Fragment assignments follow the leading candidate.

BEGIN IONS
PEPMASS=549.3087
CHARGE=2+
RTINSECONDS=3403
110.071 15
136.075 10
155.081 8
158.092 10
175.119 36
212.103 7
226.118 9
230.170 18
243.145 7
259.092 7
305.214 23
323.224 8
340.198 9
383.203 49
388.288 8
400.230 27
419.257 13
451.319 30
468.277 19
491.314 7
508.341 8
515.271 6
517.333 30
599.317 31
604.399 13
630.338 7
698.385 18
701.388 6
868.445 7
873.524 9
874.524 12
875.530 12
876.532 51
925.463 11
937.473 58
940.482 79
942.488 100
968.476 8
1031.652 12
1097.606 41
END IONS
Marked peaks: 136.075 = Y immonium, 158.092 = y1-NH3, 175.119 = y1, 226.118 = PGA internal, 305.214 = cleaved tag, 383.203 = y4-NH3, 400.230 = y4, 468.277 = b1, 599.317 = b2, 630.338 = y6, 698.385 = b3, 1097.606 = precursor
Proposed sequence: [TMTpro]-YMVPGAR (0.95)
Mods: a TMTpro tag on the N-terminus
Formula: C43[13C]7H81N11[15N]2O12S
Theoretical neutral mass: 1096.6024 Da
Matched intensity: 33%
Backbone bonds with an ion: 4 of 6
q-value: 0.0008
Taxon: Mus musculus
Neutral mass: 1096.603 Da

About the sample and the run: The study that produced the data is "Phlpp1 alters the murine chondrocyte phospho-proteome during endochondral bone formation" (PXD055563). The material is from Mus musculus. The sample: material: chondrocytes; extract: total protein (unenriched); fraction: 09. The enzyme used for digestion was trypsin. MS used: Orbitrap Fusion Lumos.